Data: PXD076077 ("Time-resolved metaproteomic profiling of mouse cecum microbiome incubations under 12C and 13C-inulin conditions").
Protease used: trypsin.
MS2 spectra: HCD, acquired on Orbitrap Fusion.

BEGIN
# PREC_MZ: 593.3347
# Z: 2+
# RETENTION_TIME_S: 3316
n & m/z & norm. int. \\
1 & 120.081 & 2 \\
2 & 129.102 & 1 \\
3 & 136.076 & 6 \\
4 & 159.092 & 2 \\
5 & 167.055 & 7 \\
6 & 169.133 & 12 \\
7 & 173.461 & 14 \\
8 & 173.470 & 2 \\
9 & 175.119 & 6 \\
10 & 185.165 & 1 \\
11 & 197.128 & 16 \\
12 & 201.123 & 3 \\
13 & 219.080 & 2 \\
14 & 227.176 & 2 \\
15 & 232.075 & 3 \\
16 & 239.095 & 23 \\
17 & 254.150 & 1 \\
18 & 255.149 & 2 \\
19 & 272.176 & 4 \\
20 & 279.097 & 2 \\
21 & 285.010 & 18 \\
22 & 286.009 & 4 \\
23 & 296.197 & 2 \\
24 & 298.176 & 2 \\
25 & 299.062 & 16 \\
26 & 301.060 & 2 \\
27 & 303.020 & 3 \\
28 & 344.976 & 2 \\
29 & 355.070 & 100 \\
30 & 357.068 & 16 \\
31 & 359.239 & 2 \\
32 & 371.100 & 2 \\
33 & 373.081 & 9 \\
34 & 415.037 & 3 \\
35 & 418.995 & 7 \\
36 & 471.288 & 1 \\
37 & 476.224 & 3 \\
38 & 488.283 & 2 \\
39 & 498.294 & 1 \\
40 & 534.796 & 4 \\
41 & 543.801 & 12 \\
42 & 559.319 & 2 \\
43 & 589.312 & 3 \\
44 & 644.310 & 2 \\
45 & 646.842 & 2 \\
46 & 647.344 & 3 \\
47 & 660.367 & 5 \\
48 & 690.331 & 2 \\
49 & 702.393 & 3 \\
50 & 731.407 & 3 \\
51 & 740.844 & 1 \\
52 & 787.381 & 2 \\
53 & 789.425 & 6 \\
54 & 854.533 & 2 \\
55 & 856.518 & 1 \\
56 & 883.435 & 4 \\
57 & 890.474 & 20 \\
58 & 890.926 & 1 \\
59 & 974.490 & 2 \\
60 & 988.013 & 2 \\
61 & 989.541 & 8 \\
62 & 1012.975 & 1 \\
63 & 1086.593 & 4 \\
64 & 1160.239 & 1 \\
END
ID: VPVTSLIWDR
Chance of being right: 99%
Modified residues: none
Elemental formula: C55H88N14O15
Calculated mass: 1184.6554 Da
Intensity explained: 26%
Bond coverage: 8 of 9
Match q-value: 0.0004
Neutral mass: 1184.655 Da
Order taken from the database: W8-D9
Identified fragments:
159.092  imm. W
169.133  a2+
175.119  y1+
197.128  b2+
296.197  b3+
298.176  internal PVT
476.224  y3+
498.294  internal PVTSL
534.796  y9-H2O++
543.801  y9++
589.312  y4+
702.393  y5+
789.425  y6+
890.474  y7+
989.541  y8+
1086.593  y9+